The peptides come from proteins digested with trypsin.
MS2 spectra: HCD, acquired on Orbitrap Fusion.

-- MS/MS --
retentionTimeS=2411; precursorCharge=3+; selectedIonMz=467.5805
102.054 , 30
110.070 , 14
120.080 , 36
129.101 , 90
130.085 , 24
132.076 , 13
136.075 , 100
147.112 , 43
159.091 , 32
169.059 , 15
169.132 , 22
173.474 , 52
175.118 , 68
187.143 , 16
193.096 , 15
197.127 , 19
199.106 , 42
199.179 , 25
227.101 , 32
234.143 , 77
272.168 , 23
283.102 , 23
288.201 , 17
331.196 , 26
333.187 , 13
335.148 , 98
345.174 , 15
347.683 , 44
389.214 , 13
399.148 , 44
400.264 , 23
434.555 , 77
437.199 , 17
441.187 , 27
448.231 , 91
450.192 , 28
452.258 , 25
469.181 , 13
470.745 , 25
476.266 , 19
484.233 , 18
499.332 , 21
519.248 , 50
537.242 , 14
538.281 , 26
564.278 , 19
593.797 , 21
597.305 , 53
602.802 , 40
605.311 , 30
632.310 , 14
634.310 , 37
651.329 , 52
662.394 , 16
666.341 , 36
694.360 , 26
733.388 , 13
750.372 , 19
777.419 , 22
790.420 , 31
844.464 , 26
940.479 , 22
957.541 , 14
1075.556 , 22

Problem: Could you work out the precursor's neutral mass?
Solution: In daltons, 1399.720, from (m/z − 1.00728) × 3.

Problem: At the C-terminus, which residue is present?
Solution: K = lysine.

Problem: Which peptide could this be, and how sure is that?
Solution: VPEGDLGKEIESK
Confidence in the match: 0.99

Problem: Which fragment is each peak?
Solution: 147.11 [y(1)] | 234.14 [y(2)] | 476.27 [y(4)] | 605.31 [y(5)] | 790.42 [y(7)] | 452.26 [y(8)²⁺] | 1075.56 [y(10)] | 538.28 [y(10)²⁺] | 602.80 [y(11)²⁺] | 651.33 [y(12)²⁺] | 434.56 [y(12)³⁺] | 197.13 [b(2)] | 129.10 [y(1)-H2O] | 130.09 [y(1)-NH3] | 345.17 [y(3)-H2O] | 593.80 [y(11)-H2O²⁺] | 169.13 [a(2)] | 399.15 [internal PEGD] | 102.05 [immonium E]